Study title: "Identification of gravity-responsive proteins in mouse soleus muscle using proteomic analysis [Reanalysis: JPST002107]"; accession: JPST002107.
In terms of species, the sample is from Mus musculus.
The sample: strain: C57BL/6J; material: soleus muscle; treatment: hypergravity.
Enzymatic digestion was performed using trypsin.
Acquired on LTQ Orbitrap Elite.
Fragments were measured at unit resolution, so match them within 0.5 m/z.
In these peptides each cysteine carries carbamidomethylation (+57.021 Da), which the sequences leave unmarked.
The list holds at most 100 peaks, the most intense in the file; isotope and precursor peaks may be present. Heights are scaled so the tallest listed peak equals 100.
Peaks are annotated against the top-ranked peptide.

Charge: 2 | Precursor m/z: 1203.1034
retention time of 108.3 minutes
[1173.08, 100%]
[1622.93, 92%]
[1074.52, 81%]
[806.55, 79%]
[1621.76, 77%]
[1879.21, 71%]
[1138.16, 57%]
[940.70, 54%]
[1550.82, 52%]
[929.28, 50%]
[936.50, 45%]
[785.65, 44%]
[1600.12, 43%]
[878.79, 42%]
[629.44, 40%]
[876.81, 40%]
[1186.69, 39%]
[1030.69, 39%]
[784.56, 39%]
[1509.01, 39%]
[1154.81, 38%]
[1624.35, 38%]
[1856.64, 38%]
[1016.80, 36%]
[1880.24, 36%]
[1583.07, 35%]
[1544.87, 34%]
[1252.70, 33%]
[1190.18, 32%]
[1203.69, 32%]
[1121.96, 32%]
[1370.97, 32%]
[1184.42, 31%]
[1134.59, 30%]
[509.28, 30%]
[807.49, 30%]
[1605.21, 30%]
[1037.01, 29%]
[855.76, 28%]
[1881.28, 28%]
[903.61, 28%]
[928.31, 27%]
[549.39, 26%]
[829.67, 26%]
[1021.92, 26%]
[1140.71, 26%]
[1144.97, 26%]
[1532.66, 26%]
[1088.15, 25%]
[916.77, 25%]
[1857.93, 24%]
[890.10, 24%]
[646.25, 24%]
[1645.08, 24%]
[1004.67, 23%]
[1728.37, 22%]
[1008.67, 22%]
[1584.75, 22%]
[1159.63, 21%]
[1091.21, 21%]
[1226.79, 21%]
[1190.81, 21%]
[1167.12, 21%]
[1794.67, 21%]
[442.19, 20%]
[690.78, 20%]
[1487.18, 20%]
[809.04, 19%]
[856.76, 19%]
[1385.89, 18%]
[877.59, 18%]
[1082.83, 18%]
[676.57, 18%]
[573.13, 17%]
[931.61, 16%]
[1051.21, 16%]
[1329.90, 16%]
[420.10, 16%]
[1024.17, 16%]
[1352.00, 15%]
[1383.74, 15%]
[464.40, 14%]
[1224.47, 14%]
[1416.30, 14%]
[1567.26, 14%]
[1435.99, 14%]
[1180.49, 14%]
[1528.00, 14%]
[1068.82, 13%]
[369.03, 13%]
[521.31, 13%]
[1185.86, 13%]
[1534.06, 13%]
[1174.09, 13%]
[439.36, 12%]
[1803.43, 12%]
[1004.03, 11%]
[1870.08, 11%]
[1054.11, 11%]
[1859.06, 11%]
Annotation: 784.56 = y7; 855.76 = y8; 1645.08 = y16; 549.39 = b5; 646.25 = b6; 1190.81 = b12; 1550.82 = b15; 1621.76 = b16; 1532.66 = b15-H2O; 521.31 = a5; 856.76 = y8 isotope; 1622.93 = b16 isotope
Proposed peptide: ALNVEPDGTGLTCSLAPNILSQL plus a sodium ion in place of a proton (+21.982 Da), site not determined (speculative)
Neutral mass: 2404.192 Da